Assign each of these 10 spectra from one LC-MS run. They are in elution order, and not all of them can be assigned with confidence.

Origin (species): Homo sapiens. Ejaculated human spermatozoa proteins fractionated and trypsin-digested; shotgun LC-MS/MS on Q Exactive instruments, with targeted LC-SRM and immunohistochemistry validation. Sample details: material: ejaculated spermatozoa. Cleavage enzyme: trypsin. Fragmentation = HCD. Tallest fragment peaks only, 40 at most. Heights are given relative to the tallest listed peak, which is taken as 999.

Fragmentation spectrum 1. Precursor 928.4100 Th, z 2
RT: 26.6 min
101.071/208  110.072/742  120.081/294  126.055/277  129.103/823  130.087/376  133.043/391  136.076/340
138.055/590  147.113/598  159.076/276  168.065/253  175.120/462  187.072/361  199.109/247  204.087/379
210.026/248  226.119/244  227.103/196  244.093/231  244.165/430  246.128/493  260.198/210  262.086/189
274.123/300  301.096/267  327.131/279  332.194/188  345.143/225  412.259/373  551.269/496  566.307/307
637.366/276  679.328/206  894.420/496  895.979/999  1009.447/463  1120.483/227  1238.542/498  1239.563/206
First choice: GEGTC[Carbamidomethyl]ITQN[Deamidated]SQQC[Carbamidomethyl]MLK
Probability: 90%
Not ruled out: none
Error: +7.8 ppm
From protein: Acrosomal protein SP-10 (ACRV1, P26436)
Order not shown by the fragments: G1-E2, C5-I6, T7-Q8, S10-Q11, C13-M14
Peak labels:
| m/z | ion |
|---|---|
| 101.071 | immonium Q |
| 129.103 | y1-H2O |
| 130.087 | y1-NH3 |
| 133.043 | immonium C(cam) |
| 147.113 | y1 |
| 159.076 | a2 |
| 187.072 | b2 |
| 244.093 | b3 |
| 260.198 | y2 |
| 327.131 | b4-H2O |
| 345.143 | b4 |
| 551.269 | y4 |
| 679.328 | y5 |
| 894.420 | y7 |
| 1009.447 | y8 |
| 1120.483 | y9-NH3 |
| 1238.542 | y10 |

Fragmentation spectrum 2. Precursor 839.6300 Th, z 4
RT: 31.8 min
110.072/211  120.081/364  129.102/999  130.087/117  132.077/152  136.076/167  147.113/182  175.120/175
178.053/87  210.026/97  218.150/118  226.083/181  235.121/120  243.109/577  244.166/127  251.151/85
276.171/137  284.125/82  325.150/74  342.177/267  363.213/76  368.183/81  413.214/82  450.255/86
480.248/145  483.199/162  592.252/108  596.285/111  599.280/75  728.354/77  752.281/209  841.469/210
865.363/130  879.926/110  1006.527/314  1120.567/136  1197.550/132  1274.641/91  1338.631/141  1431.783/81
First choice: FKPGESFGGETSNSGDPHKGFSVDYYN[Deamidated]TTTK
Probability: 55%
Not ruled out: none
Peak labels:
| m/z | ion |
|---|---|
| 110.072 | immonium H |
| 120.081 | immonium F |
| 129.102 | y1-H2O |
| 130.087 | y1-NH3 |
| 136.076 | immonium Y |
| 147.113 | y1 |
| 276.171 | b2 |
| 284.125 | int PGE |
| 363.213 | int PHK |
| 413.214 | b4-NH3 |
| 450.255 | y4 |
| 728.354 | y6 |
| 879.926 | y15++ |

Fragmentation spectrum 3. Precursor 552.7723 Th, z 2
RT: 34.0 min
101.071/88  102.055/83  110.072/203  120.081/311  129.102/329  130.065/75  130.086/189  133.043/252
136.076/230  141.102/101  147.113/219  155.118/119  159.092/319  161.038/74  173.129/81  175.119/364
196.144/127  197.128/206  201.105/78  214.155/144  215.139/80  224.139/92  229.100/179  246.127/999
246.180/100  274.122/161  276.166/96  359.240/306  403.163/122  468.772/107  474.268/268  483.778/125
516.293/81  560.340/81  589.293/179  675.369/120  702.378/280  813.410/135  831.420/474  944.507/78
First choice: C[Carbamidomethyl]LELDDAIR
Probability: 99%
Not ruled out: none
Error: +1.8 ppm
From protein: Ciliary microtubule inner protein 1 (CIMIP1, Q9H1P6)
Order not shown by the fragments: A7-I8
Peak labels:
| m/z | ion |
|---|---|
| 102.055 | immonium E |
| 133.043 | a1 |
| 175.119 | y1 |
| 246.127 | a2 |
| 274.122 | b2 |
| 359.240 | y3 |
| 403.163 | b3 |
| 474.268 | y4 |
| 589.293 | y5 |
| 702.378 | y6 |
| 813.410 | y7-H2O |
| 831.420 | y7 |
| 944.507 | y8 |

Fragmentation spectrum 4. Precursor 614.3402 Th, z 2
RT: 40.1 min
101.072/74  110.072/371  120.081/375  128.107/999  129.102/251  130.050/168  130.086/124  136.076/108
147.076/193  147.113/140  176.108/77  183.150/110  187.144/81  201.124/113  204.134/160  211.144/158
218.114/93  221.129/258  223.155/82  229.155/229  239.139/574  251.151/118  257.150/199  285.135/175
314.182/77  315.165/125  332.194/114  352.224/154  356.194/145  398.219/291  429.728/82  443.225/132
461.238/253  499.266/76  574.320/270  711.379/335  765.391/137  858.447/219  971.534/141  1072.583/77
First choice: [Acetyl]-LTLFHIEQGK
Probability: 99%
Not ruled out: none
Error: -0.1 ppm
From protein: Isoaspartyl peptidase/L-asparaginase (ASRGL1, Q7L266)
Order not shown by the fragments: none
Peak labels:
| m/z | ion |
|---|---|
| 101.072 | immonium Q |
| 110.072 | immonium H |
| 120.081 | immonium F |
| 128.107 | a1 |
| 129.102 | y1-H2O |
| 130.086 | y1-NH3 |
| 147.113 | y1 |
| 204.134 | y2 |
| 223.155 | int HI-CO |
| 229.155 | a2 |
| 239.139 | b2-H2O |
| 251.151 | int HI |
| 257.150 | b2 |
| 285.135 | int FH |
| 314.182 | y3-H2O |
| 315.165 | y3-NH3 |
| 332.194 | y3 |
| 352.224 | b3-H2O |
| 356.194 | y6++ |
| 398.219 | int LFH |
| 429.728 | y7++ |
| 443.225 | y4-H2O |
| 461.238 | y4 |
| 499.266 | int TLFH |
| 574.320 | y5 |
| 711.379 | y6 |
| 858.447 | y7 |
| 971.534 | y8 |
| 1072.583 | y9 |

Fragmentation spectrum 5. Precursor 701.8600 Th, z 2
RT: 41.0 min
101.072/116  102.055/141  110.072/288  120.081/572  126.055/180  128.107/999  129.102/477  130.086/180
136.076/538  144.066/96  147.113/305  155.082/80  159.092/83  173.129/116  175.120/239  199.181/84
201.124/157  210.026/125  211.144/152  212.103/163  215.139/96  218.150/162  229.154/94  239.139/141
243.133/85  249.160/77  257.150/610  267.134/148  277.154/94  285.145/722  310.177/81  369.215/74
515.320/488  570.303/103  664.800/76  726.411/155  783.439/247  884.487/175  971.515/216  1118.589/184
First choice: [Acetyl]-LEFSTGPNPSIAK
Probability: 90%
Not ruled out: none
Error: -6.1 ppm
From protein: Protein-glutamine gamma-glutamyltransferase 4 (TGM4, P49221)
Order not shown by the fragments: L1-E2, P7-N8, P9-I11
Peak labels:
| m/z | ion |
|---|---|
| 102.055 | immonium E |
| 120.081 | immonium F |
| 128.107 | a1 |
| 129.102 | y1-H2O |
| 130.086 | y1-NH3 |
| 147.113 | y1 |
| 155.082 | int GP |
| 201.124 | y2-NH3 |
| 212.103 | int PN |
| 218.150 | y2 |
| 257.150 | a2 |
| 267.134 | b2-H2O |
| 285.145 | b2 |
| 369.215 | int PSIA |
| 515.320 | y5 |
| 726.411 | y7 |
| 783.439 | y8 |
| 884.487 | y9 |
| 971.515 | y10 |
| 1118.589 | y11 |

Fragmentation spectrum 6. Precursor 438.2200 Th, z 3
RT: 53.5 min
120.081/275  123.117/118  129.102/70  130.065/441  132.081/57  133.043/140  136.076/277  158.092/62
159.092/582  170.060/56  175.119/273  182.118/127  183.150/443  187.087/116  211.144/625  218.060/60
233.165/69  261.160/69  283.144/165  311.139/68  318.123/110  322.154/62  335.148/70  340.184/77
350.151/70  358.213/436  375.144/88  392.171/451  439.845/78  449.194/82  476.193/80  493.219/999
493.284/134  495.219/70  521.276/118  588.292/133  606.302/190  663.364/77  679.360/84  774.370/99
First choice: PLFYWLTGC[Carbamidomethyl]R
Probability: 99%
Not ruled out: none
Error: -4.0 ppm
From protein: Lysozyme-like protein 6 (LYZL6, O75951)
Order not shown by the fragments: P1-L2
Peak labels:
| m/z | ion |
|---|---|
| 120.081 | immonium F |
| 133.043 | immonium C(cam) |
| 136.076 | immonium Y |
| 158.092 | y1-NH3 |
| 159.092 | immonium W |
| 175.119 | y1 |
| 183.150 | a2 |
| 211.144 | b2 |
| 218.060 | int GC[Carbamidomethyl] |
| 233.165 | int LF-CO |
| 261.160 | int LF |
| 283.144 | int FY-CO |
| 311.139 | int FY |
| 318.123 | y2-NH3 |
| 322.154 | int YW-CO |
| 335.148 | y2 |
| 350.151 | int YW |
| 358.213 | b3 |
| 375.144 | y3-NH3 |
| 392.171 | y3 |
| 476.193 | y4-NH3 |
| 493.219 | y4 |
| 493.284 | a4 |
| 521.276 | b4 |
| 588.292 | y5-H2O |
| 606.302 | y5 |
| 774.370 | y6-H2O |

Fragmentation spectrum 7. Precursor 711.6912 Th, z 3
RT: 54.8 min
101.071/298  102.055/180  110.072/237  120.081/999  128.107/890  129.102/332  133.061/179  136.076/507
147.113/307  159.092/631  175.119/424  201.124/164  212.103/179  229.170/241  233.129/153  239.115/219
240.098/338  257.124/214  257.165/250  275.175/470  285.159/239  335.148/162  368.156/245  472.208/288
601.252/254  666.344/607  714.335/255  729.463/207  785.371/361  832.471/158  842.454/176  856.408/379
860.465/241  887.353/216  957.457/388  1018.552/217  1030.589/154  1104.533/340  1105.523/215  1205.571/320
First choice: [Acetyl]-LFQQQQLTFTAALEHC[Carbamidomethyl]R
Probability: 99%
Not ruled out: none
Error: +2.1 ppm
From protein: Sperm acrosome-associated protein 9 (SPACA9, Q96E40)
Order not shown by the fragments: L1-L7
Peak labels:
| m/z | ion |
|---|---|
| 101.071 | immonium Q |
| 102.055 | immonium E |
| 110.072 | immonium H |
| 120.081 | immonium F |
| 128.107 | a1 |
| 175.119 | y1 |
| 257.124 | int QQ |
| 275.175 | a2 |
| 285.159 | b2-H2O |
| 335.148 | y2 |
| 472.208 | y3 |
| 601.252 | y4 |
| 714.335 | y5 |
| 785.371 | y6 |
| 856.408 | y7 |
| 957.457 | y8 |
| 1104.533 | y9 |
| 1205.571 | y10 |

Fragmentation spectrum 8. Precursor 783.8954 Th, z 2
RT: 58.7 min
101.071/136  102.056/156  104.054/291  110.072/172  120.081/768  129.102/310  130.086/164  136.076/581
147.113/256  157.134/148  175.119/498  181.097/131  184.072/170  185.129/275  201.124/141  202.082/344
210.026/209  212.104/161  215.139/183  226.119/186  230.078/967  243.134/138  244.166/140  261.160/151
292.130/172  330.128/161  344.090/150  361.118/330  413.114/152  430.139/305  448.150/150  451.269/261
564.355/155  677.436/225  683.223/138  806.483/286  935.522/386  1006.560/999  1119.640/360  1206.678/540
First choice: NDMSIAEELLYLR
Probability: 99%
Not ruled out: none
Error: +0.2 ppm
From protein: Armadillo-like helical domain containing protein 1 (ARMH1, Q6PIY5)
Order not shown by the fragments: N1-D2, Y11-L12
Peak labels:
| m/z | ion |
|---|---|
| 102.056 | immonium E |
| 104.054 | immonium M |
| 136.076 | immonium Y |
| 157.134 | int IA-CO |
| 175.119 | y1 |
| 185.129 | int IA |
| 201.124 | int SI |
| 202.082 | a2 |
| 215.139 | int EL-CO |
| 230.078 | b2 |
| 243.134 | int EL |
| 330.128 | int AEE |
| 344.090 | b3-NH3 |
| 361.118 | b3 |
| 430.139 | b4-H2O |
| 448.150 | b4 |
| 451.269 | y3 |
| 564.355 | y4 |
| 677.436 | y5 |
| 806.483 | y6 |
| 935.522 | y7 |
| 1006.560 | y8 |
| 1119.640 | y9 |
| 1206.678 | y10 |

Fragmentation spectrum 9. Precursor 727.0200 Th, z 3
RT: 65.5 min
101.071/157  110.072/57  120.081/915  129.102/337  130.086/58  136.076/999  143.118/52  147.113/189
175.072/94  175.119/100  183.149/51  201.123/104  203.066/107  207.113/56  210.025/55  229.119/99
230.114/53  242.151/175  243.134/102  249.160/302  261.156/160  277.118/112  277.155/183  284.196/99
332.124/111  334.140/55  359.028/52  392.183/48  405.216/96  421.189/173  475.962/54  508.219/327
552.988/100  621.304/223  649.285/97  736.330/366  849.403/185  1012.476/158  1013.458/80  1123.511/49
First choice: DSFEGLLYLQYLDLSC[Carbamidomethyl]NK at M+1
Probability: 90%
Not ruled out: none
From protein: Leucine-rich repeat-containing protein 37B (LRRC37B, Q96QE4)
Order not shown by the fragments: D1-S2, F3-L6, L7-Q10, Y11-L12
Peak labels:
| m/z | ion |
|---|---|
| 101.071 | immonium Q |
| 120.081 | immonium F |
| 129.102 | y1-H2O |
| 130.086 | y1-NH3 |
| 136.076 | immonium Y |
| 147.113 | y1 |
| 175.072 | a2 |
| 201.123 | int LS |
| 203.066 | b2 |
| 229.119 | int LD |
| 242.151 | int LQ |
| 249.160 | int LY-CO |
| 261.156 | y2 |
| 277.118 | int FE |
| 277.155 | int LY |
| 284.196 | int GLL |
| 332.124 | b3-H2O |
| 334.140 | int FEG |
| 392.183 | int YLD |
| 405.216 | int YLQ |
| 421.189 | y3 |
| 508.219 | y4 |
| 621.304 | y5 |
| 649.285 | b6 |
| 736.330 | y6 |
| 1012.476 | y8 |
| 1123.511 | y9-NH3 |

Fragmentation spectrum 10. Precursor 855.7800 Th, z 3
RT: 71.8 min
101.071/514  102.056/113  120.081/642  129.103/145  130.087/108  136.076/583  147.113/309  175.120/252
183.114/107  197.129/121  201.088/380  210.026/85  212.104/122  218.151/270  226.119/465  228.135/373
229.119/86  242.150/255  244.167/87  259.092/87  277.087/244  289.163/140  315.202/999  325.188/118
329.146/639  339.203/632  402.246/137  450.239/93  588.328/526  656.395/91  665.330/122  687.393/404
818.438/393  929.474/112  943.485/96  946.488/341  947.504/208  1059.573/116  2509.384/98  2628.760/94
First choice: AEQLPQIYYIEGTLQMVWINR
Probability: 99%
Not ruled out: none
Error: +3.3 ppm
From protein: Zona pellucida-binding protein 1 (ZPBP, Q9BS86)
Order not shown by the fragments: A1-E2, L4-Y8, Y9-T13
Peak labels:
| m/z | ion |
|---|---|
| 101.071 | immonium Q |
| 102.056 | immonium E |
| 136.076 | immonium Y |
| 175.120 | y1 |
| 201.088 | b2 |
| 289.163 | y2 |
| 329.146 | b3 |
| 339.203 | int QLP |
| 402.246 | y3 |
| 588.328 | y4 |
| 665.330 | y11-NH3++ |
| 687.393 | y5 |
| 818.438 | y6 |
| 929.474 | y7-NH3 |
| 943.485 | b8 |
| 946.488 | y7 |
| 1059.573 | y8 |